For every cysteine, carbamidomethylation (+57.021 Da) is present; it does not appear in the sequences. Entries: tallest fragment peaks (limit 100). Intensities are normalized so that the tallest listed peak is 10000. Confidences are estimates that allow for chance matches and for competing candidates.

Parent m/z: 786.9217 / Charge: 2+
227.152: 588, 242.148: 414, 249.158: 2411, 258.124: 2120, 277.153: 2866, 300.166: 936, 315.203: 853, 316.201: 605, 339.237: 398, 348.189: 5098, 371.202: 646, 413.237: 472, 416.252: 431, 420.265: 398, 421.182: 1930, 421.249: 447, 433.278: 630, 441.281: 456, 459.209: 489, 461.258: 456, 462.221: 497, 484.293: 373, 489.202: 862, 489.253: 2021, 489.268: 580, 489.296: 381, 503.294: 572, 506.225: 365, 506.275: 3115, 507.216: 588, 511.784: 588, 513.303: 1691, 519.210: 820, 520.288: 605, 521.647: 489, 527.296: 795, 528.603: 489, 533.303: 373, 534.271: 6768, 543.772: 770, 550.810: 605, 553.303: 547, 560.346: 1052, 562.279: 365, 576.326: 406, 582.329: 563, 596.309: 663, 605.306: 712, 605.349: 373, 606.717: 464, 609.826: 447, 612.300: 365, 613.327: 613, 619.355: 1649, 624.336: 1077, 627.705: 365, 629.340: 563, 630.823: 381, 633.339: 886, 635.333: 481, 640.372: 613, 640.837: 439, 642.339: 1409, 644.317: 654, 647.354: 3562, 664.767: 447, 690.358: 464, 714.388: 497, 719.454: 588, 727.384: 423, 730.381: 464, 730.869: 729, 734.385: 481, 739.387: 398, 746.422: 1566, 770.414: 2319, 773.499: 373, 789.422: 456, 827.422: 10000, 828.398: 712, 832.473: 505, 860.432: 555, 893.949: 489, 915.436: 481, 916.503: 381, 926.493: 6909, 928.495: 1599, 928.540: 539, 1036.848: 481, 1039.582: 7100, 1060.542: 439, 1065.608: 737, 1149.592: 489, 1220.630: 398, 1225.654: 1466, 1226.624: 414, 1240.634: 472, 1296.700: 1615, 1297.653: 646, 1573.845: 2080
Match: IYAWIVGQEPTPAK
How sure: 0.99
Other contenders: n/a
Modifications: none
Calculated mass: 1571.8348 Da
Error: -3.8 ppm
Explained intensity: 60%
Bond coverage: 11 of 13
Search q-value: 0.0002
Protein's organism: Caulobacter vibrioides
Measured neutral mass: 1571.829 Da
Peaks accounted for: 315.203 y3+; 416.252 y4+; 513.303 y5+; 642.339 y6+; 770.414 y7+; 827.422 y8+; 926.493 y9+; 1039.582 y10+; 520.288 y10++; 1225.654 y11+; 613.327 y11++; 1296.700 y12+; 730.381 y13++; 277.153 b2+; 348.189 b3+; 534.271 b4+; 647.354 b5+; 746.422 b6+; 1060.542 b9+; 624.336 y6-H2O+; 511.784 y10-NH3++; 629.340 b5-H2O+; 1240.634 b11-H2O+; 249.158 a2+; 506.275 a4+; 619.355 a5+; 258.124 int. AW

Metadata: Taxonomy: Caulobacter vibrioides NA1000. Experimental condition: strain: NA1000; medium: PYE. Proteolytic enzyme: trypsin. Mass spectrometer used: timsTOF Pro.